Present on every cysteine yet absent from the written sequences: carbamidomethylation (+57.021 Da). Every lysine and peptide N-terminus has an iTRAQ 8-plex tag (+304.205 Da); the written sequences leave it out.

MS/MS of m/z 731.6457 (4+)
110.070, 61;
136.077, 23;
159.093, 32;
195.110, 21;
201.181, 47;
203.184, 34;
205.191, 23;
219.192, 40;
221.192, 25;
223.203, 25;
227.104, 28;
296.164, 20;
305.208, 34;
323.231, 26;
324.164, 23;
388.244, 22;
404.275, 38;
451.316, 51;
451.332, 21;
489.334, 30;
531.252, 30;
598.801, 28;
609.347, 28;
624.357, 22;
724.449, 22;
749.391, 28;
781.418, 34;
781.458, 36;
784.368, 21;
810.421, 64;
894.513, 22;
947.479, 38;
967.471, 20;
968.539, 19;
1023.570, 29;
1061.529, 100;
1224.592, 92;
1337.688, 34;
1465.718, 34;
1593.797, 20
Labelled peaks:
451.316: y1 +K
781.458: y4 +GSW
1023.570: y6 +EI
609.347: y8++ +PP
624.357: b3 +TFA
810.421: b5 +AD
947.479: b6 +H
1061.529: b7 +N
1224.592: b8 +Y
1337.688: b9 +L
1465.718: b10 +Q
1593.797: b11 +Q
195.110: int PP
227.104: int PE
110.070: imm(H)
136.077: imm(Y)
159.093: imm(W)
Sequence: TFAADHNYLQQLPPEIGSWK
Confidence: 99%
Mods: only the fixed ones
Molecular formula: C121[13C]14H203N33[15N]2O37
Theoretical neutral mass: 2922.5490 Da
Matched intensity: 53%
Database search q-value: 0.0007
From protein: PDZ domain-containing protein (ERBIN, A0ABI7ZN97)
Species: Felis catus
Stretches of unproven order: T1-A3, A4-D5, E15-I16, G17-W19

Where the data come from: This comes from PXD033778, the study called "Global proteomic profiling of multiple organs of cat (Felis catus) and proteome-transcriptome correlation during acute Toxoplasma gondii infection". Organism(s): Felis catus. The sample: time: 7 days post-infection. Protease used: trypsin. Acquisition instrument: TripleTOF 5600.